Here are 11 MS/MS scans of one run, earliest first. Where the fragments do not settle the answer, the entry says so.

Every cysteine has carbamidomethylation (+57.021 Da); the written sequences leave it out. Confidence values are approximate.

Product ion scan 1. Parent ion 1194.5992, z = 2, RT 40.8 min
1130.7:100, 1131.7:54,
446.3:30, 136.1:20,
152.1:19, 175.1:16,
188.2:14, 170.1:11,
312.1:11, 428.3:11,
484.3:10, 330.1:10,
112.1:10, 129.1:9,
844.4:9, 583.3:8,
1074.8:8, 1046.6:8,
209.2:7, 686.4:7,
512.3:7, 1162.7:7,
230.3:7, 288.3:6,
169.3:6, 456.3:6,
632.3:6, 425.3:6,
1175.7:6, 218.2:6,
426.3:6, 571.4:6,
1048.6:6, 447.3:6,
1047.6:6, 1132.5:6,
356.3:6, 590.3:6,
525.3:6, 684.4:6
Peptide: KFAHSN[+0.9840]GQLNDTLTEVADGTLR 0.80; else KFAHSNGQLNDTLTEVADGTLR at M+1 0.05; else something else 0.15
Marked peaks under the best match:
- y1 +R, 175.1
- y2 +L, 288.3
- y4 +GT, 446.3
- y6 +AD, 632.3
- y10, 1074.8
- y11 +T, 1175.7
- y21²⁺, 1130.7
- b4, 484.3
- b5 +S, 571.4
- b6 +N[+0.9840], 686.4
- y4-H2O, 428.3
- b3-NH3, 330.1
- a4, 456.3
- y4 M+1, 447.3

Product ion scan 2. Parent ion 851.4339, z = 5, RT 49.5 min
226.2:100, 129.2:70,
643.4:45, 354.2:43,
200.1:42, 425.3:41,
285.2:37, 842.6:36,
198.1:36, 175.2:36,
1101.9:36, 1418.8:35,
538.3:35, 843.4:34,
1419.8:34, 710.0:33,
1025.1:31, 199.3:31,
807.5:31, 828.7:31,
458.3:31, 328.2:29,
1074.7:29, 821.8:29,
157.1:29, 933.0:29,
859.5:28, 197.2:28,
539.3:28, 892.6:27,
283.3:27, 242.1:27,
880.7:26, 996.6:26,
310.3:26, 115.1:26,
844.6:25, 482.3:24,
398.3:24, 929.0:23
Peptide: SDVPQGAAILGAISGAHHVHQMAEHYGVPVILHTDHCAKK at M+1 0.60; else something else 0.40
Marked peaks:
- y5, 643.4
- y7 +TD, 859.5
- y8 +H, 996.6
- y12, 1418.8
- y12²⁺, 710.0
- y1-H2O, 129.2
- a2, 175.2
- y3-H2O or b7²⁺, 328.2
- y12 M+1, 1419.8

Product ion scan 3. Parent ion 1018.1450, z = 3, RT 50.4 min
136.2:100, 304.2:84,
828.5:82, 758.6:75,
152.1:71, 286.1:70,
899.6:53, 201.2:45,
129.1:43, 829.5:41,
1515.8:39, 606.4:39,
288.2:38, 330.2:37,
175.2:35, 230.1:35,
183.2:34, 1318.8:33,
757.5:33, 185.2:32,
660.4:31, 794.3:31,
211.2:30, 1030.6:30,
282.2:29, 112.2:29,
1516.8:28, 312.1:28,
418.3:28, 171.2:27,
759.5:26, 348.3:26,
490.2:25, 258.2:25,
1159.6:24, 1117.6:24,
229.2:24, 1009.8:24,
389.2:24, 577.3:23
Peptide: none found

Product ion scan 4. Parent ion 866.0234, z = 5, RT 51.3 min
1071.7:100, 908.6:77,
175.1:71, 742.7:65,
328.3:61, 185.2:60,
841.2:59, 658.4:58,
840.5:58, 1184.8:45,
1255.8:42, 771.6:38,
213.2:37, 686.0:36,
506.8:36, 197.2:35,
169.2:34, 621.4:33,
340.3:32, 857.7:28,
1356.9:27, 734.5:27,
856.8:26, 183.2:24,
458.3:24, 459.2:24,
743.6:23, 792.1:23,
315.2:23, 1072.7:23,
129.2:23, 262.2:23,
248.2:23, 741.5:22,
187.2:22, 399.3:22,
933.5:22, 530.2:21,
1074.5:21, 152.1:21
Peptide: LVDVAQDLVVTEDDCGTHEGIM[+15.9949]MTPVIEGGDVKEPLRDR at M+1 0.40; else something else 0.60
Marked peaks:
- y1 +R, 175.1
- y8²⁺, 506.8
- y10 +GD, 1184.8
- y11²⁺ +G, 621.4
- y12²⁺ +E, 686.0
- y13²⁺ +I, 742.7
- y14²⁺ +V, 792.1
- y15²⁺ +P, 840.5
- b2 +LV, 213.2
- b3 +D, 328.3
- b7, 741.5
- a2, 185.2
- a4, 399.3

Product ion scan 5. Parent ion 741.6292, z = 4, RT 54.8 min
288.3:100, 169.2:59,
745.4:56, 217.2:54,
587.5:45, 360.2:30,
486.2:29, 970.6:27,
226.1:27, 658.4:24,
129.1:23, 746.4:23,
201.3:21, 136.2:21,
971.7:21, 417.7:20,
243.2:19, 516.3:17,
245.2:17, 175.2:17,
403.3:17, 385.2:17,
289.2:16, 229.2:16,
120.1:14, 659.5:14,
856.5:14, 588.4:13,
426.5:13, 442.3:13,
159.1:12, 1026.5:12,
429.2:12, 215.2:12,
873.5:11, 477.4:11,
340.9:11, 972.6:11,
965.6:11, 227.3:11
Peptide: LMDLSINKNWIDKEEYPQSAAIDLR at M+1 0.50; else LMDLSIN[+0.9840]KNWIDKEEYPQSAAIDLR 0.15; else LMDLSINKN[+0.9840]WIDKEEYPQSAAIDLR 0.15; else something else 0.20
Marked peaks under the best match:
- y1 +R, 175.2
- y2 +L, 288.3
- y3 +D, 403.3
- y4 +I, 516.3
- y5 +A, 587.5
- y6 +A, 658.4
- y7 +S, 745.4
- y8 +Q, 873.5
- y9 +P, 970.6
- b2 +LM, 245.2
- b3 +D, 360.2
- y8-NH3, 856.5
- a2, 217.2
- Y immonium, 136.2
- W immonium, 159.1
- y5 M+1, 588.4
- y7 M+1, 746.4
- y9 M+1, 971.7

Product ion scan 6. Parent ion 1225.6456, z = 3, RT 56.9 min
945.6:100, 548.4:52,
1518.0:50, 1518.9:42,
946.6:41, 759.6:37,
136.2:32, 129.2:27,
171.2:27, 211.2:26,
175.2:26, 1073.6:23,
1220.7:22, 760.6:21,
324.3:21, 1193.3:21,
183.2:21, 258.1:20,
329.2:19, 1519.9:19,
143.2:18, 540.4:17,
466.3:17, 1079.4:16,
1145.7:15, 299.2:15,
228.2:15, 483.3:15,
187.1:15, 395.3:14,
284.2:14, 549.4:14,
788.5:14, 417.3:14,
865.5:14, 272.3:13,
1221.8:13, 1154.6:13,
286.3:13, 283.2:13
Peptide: VAAGEPLLAQQHIEGHYQVDPSLFKPNADFLLR at M+1 0.90
Marked peaks:
- y1 +R, 175.2
- y4 +FLL, 548.4
- y8, 945.6
- y9 +K, 1073.6
- y10 +F, 1220.7
- y13 +PSL, 1518.0
- y13²⁺, 759.6
- b2 +VA, 171.2
- b4 +AG, 299.2
- b20²⁺, 1079.4
- a2, 143.2
- Y immonium, 136.2
- y4 M+1, 549.4
- y8 M+1, 946.6
- y10 M+1, 1221.8

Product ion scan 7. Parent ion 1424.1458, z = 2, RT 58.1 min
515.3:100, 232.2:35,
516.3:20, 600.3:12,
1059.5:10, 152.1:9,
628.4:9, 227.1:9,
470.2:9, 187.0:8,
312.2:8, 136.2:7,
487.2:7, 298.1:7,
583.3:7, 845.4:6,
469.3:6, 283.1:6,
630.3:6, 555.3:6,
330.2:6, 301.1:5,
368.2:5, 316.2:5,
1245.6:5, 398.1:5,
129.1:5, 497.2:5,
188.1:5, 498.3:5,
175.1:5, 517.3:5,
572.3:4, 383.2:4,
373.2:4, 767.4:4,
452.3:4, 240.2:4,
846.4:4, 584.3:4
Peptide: DAEGNITTIFCTYDADTLSKDPADGR at M+1 0.90
Marked peaks:
- y1 +R, 175.1
- y2 +G, 232.2
- y5 +PAD, 515.3
- y6 +D, 630.3
- y8 +SK, 845.4
- y10 +TL, 1059.5
- y12 +AD, 1245.6
- b2 +DA, 187.0
- b3 +E, 316.2
- b4 +G, 373.2
- b5 +N, 487.2
- b6 +I, 600.3
- y3-NH3, 330.2
- y5-H2O, 497.2
- b3-H2O, 298.1
- b5-NH3, 470.2
- b6-NH3, 583.3
- a6, 572.3
- Y immonium, 136.2
- y5 M+1, 516.3
- y8 M+1, 846.4

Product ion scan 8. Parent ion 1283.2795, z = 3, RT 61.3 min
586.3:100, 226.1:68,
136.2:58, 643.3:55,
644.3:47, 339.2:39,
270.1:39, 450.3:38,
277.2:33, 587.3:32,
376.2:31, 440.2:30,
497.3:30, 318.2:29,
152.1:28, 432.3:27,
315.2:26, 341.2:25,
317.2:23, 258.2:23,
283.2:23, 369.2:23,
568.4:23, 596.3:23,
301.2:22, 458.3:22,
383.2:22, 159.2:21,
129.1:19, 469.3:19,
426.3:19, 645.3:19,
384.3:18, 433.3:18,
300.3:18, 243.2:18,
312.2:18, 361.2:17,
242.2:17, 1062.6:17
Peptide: TGVGYPQLSAVIECADAAHGLGGM[+15.9949]IVSDGGCTTPGDVAK 0.30; else TGVGYPQLSAVIECADAAHGLGGMIISDGGCTTPGDVAK at M+2 0.25; else something else 0.45
Marked peaks under the best match:
- y3 +VAK, 317.2
- y4 +D, 432.3
- y6 +PG, 586.3
- y11, 1062.6
- b3 +TGV, 258.2
- b4 +G, 315.2
- y1-H2O, 129.1
- y3-NH3, 300.3
- y6-H2O, 568.4
- b2 or y3²⁺, 159.2
- Y immonium, 136.2
- y6 M+1, 587.3

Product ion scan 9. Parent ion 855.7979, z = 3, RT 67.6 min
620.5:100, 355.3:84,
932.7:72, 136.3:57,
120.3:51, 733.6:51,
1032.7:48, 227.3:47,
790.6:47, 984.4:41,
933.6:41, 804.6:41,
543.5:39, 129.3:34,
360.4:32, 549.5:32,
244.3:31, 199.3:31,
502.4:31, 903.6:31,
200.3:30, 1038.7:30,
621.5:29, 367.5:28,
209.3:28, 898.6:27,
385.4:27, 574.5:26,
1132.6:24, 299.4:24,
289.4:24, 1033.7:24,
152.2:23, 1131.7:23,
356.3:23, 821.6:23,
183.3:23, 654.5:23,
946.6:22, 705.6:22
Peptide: HALLNAIAQPEQFVEISETLAAAK at M+1 0.98
Marked peaks:
- y3 +AAK, 289.4
- y4 +A, 360.4
- y6 +TL, 574.5
- y8 +SE, 790.6
- y9 +I, 903.6
- y10 +E, 1032.7
- y11 +V, 1131.7
- b2 +HA, 209.3
- b5 +LLN, 549.5
- b6 +A, 620.5
- b7 +I, 733.6
- b7²⁺, 367.5
- b8 +A, 804.6
- b9 +Q, 932.7
- y1-H2O, 129.3
- a7, 705.6
- F immonium, 120.3
- b6 M+1, 621.5
- b9 M+1, 933.6
- y10 M+1, 1033.7

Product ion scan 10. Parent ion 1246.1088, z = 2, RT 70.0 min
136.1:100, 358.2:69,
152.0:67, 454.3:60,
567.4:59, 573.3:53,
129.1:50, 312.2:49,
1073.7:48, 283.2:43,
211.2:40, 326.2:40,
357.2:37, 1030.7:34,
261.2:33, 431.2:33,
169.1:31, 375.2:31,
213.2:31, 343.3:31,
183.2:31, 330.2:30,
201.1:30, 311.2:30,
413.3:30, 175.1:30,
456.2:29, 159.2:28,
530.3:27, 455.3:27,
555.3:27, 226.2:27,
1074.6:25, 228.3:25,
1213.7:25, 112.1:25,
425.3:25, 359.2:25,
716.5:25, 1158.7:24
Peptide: none found

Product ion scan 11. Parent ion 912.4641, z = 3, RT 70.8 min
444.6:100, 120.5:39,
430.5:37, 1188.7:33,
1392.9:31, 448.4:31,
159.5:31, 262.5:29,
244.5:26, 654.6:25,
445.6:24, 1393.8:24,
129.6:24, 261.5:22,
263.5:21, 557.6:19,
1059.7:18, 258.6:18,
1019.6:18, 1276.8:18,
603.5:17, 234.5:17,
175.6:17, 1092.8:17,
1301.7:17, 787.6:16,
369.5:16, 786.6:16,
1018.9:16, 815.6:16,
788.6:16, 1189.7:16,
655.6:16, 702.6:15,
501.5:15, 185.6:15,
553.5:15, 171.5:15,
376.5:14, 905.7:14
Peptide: no reliable match

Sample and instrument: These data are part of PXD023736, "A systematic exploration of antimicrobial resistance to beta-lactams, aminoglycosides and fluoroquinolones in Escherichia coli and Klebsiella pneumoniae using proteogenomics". Source species: Escherichia coli. Clinical Escherichia coli and Klebsiella pneumoniae isolates were profiled by whole genome sequencing, broth microdilution susceptibility testing and shotgun proteomics to see which antimicrobial resistance proteins can be detected by LC-MS/MS and explain resistance to beta-lactams, aminoglycosides and fluoroquinolones. Protein abundances, including porins, were compared between resistant and susceptible isolates. Recorded for this sample: material: cell pellet; medium: Mueller-Hinton II broth; time: overnight culture. The digesting enzyme was trypsin. Mass spectrometer Orbitrap Fusion Lumos, fragmentation HCD. Fragment tolerance: 0.5 m/z.